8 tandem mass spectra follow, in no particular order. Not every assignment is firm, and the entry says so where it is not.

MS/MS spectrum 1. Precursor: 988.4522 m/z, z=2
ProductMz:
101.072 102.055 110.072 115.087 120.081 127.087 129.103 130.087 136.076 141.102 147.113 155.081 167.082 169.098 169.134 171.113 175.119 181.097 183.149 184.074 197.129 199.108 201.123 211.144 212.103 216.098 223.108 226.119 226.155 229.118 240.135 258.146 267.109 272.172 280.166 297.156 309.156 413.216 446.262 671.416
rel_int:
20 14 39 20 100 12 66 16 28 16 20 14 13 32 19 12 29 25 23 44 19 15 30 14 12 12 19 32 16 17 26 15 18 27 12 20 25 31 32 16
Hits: {"AAGAAAATSRLTGGSM(ox)FS(ph)PR": 0.30, "AAGAAAATS(ph)RLTGGSM(ox)FSPR": 0.10, "AAGAAAATSRLTGGS(ph)M(ox)FSPR": 0.10, "AAGAAAAT(ph)SRLTGGSM(ox)FSPR": 0.05}
Ion assignments (first sequence): 120.081 [imm F], 413.216 [b_6], 175.119 [y_1], 272.172 [y_2], 115.087 [a_2], 216.098 [internal TGG]

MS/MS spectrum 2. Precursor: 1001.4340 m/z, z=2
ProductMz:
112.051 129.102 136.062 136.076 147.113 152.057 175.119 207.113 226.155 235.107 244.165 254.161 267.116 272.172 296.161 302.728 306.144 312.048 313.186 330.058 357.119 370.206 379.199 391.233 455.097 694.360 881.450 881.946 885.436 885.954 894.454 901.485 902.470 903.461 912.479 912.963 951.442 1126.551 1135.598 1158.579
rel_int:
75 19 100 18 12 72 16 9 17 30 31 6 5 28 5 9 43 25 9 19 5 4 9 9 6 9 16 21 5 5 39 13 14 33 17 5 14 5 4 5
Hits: {"YAAITQPRPHS(ph)GMTS(ph)PK": 0.50, "YAAITQPRPHSGMT(ph)S(ph)PK": 0.30, "YAAITQPRPHS(ph)GMT(ph)SPK": 0.05}
Ion assignments (first sequence): 306.144 [b_3], 244.165 [y_2], 235.107 [b_2], 129.102 [y_1-H2O], 136.076 [imm Y], 226.155 [y_2-H2O], 901.485 [b_8], 147.113 [y_1], 313.186 [y_3-H3PO4], 207.113 [a_2], 1135.598 [b_10]

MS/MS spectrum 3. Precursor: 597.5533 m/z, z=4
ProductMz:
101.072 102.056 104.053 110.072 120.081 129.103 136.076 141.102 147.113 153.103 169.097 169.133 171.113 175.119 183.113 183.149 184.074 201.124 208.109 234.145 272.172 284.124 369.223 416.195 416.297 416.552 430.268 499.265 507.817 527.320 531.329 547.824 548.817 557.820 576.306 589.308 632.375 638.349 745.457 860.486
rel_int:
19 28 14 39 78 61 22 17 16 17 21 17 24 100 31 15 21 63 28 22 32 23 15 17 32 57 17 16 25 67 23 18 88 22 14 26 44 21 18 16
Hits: {"EVPADY(ph)KPPTAVSSPIQPPVSK": 0.20, "EVPADYKPPTAVSS(ph)PIQPPVSK": 0.20, "EVPADYKPPTAVS(ph)SPIQPPVSK": 0.15}
Ion assignments (first sequence): 527.320 [y_5], 201.124 [a_2], 129.103 [y_1-H2O], 632.375 [internal PIQPPV], 102.056 [a_1], 284.124 [internal PAD], 136.076 [imm Y], 234.145 [y_2], 638.349 [y_6-NH3], 101.072 [imm Q], 430.268 [y_4], 147.113 [y_1]

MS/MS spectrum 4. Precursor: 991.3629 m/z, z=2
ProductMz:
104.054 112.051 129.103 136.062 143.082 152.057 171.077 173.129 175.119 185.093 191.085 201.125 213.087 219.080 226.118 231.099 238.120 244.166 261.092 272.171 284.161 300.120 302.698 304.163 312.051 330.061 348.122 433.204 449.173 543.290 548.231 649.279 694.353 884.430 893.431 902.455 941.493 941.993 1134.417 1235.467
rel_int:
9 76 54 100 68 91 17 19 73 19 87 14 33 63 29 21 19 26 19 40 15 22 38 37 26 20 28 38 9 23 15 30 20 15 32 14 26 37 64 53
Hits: {"SMETSLTGS(ph)DEDTDEER": 0.95}
Precursor error: -1.6 ppm
Ion assignments: 191.085 [a_2], 175.119 [y_1], 1134.417 [y_10-H3PO4], 219.080 [b_2], 1235.467 [b_12-H3PO4], 433.204 [y_3], 304.163 [y_2], 348.122 [b_3], 548.231 [y_4], 449.173 [b_4], 104.054 [imm M]

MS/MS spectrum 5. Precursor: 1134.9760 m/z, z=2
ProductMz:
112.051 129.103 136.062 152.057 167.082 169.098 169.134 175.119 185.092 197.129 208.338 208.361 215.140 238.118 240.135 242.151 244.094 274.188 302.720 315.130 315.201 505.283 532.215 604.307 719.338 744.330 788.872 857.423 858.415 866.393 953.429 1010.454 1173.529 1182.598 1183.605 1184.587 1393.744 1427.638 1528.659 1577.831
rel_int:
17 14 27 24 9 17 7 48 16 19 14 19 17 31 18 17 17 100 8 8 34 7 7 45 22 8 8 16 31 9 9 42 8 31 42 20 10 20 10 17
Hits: {"GAITGNETAS(ph)NYGSFDNTDVR": 0.90, "GAITGNET(ph)ASNYGSFDNTDVR": 0.10}
Precursor error: +1.9 ppm
Ion assignments (first sequence): 274.188 [y_2], 175.119 [y_1], 604.307 [y_5], 1010.454 [y_9], 719.338 [y_6], 1427.638 [y_13-H3PO4], 242.151 [b_3], 1528.659 [y_14-H3PO4], 866.393 [y_7], 953.429 [y_8], 1173.529 [y_10]

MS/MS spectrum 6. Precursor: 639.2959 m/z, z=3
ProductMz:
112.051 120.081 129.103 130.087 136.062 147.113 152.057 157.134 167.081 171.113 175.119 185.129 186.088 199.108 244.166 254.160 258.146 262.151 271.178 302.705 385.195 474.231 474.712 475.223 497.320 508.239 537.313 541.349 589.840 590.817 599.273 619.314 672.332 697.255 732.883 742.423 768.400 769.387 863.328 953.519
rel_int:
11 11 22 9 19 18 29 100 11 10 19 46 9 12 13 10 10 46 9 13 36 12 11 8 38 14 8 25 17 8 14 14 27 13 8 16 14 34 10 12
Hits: {"ALAGGLGS(ph)GTAS(ph)AGSTPRPK": 0.50, "ALAGGLGSGT(ph)AS(ph)AGSTPRPK": 0.20, "ALAGGLGS(ph)GTASAGST(ph)PRPK": 0.05}
Ion assignments (first sequence): 157.134 [a_2], 185.129 [b_2], 497.320 [y_4], 129.103 [y_1-H2O], 147.113 [y_1], 742.423 [y_7], 244.166 [y_2], 953.519 [y_10-H3PO4], 186.088 [internal AGG], 130.087 [y_1-NH3]

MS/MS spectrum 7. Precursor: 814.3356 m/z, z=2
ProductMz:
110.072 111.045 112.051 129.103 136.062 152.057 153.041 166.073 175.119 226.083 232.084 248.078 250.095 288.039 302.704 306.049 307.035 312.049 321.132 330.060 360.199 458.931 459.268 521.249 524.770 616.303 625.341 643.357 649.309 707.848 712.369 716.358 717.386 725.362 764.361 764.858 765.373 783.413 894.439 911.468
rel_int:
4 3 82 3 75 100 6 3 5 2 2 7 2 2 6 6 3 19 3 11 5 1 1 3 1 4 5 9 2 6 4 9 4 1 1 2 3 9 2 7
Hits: {"T(ph)VSNHQAS(ph)PSVGGAR": 0.80, "TVS(ph)NHQAS(ph)PSVGGAR": 0.10}
Ion assignments (first sequence): 783.413 [y_9-H3PO4], 643.357 [y_7], 911.468 [y_10-H3PO4], 175.119 [y_1], 625.341 [y_7-H2O], 360.199 [y_4], 712.369 [y_8-H3PO4], 110.072 [imm H], 521.249 [b_5-H3PO4], 649.309 [b_6-H3PO4], 459.268 [y_5], 524.770 [y_11-H3PO4 2+]

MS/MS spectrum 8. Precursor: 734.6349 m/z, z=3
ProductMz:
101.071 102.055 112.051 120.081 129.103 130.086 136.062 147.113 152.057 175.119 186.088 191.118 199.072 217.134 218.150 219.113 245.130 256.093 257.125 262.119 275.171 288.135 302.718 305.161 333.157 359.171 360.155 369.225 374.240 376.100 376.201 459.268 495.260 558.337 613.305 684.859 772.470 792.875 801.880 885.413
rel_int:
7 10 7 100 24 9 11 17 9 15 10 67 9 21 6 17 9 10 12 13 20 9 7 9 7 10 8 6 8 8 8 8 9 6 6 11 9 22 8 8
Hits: {"AFGGAPFDGSDRS(ph)QTS(ph)SVGAK": 0.10, "AFGGAPFDGSDRS(ph)QT(ph)SSVGAK": 0.10, "AFGGAPFDGSDRSQT(ph)S(ph)SVGAK": 0.10, "AFGGAPFDGSDRS(ph)QTSS(ph)VGAK": 0.10}
Ion assignments (first sequence): 120.081 [imm F], 191.118 [a_2], 129.103 [y_1-H2O], 217.134 [internal PF-CO], 275.171 [y_3], 219.113 [b_2], 147.113 [y_1], 262.119 [internal FGG], 186.088 [internal GGA], 130.086 [y_1-NH3], 245.130 [internal PF], 305.161 [a_4], 360.155 [internal PFD], 374.240 [y_4], 333.157 [b_4], 101.071 [imm Q], 218.150 [y_2]

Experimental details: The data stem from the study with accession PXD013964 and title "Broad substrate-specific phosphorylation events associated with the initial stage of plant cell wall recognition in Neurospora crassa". The sample originates from Neurospora crassa. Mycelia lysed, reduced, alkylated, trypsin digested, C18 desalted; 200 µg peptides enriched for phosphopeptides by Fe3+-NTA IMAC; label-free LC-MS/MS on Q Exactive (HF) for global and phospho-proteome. Proteins were digested with trypsin.